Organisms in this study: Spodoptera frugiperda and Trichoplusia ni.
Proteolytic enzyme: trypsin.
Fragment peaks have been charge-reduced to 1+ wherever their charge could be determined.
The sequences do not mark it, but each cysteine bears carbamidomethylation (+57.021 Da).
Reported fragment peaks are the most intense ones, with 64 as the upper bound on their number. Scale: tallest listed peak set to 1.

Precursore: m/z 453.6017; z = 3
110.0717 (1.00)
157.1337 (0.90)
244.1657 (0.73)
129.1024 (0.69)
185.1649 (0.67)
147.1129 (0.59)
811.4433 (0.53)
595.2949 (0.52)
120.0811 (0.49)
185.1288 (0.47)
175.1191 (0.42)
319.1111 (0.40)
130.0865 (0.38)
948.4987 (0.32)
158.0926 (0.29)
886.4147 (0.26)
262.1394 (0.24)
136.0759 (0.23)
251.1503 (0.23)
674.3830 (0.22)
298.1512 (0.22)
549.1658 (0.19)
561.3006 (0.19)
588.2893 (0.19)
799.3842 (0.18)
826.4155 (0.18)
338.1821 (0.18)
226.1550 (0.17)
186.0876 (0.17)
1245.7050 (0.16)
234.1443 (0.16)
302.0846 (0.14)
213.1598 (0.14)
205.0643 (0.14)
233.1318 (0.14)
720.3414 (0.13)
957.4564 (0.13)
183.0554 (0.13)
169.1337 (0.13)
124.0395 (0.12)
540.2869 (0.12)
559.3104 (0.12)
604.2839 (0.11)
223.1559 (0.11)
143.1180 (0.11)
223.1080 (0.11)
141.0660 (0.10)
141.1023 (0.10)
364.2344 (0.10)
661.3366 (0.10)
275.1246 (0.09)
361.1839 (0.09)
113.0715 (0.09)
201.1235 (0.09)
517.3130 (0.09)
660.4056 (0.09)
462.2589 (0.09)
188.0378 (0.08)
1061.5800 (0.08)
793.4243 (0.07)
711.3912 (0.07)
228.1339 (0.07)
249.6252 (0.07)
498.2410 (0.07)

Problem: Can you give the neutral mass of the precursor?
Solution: 1357.783 Da; that is (m/z − 1.00728) times 3.

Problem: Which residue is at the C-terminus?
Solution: Lysine [K].

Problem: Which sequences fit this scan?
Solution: IALLHHLAQQSK (0.99)

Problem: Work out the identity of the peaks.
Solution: 110.07 imm(H), 157.13 a2, 129.10 y1-18, 147.11 y1, 811.44 y7, 185.13 b2, 130.09 y1-17, 948.50 y8, 674.38 y6, 561.30 y5, 1245.71 y11, 234.14 y2, 364.23 internal-LLH, 1061.58 y9, 793.42 y7-18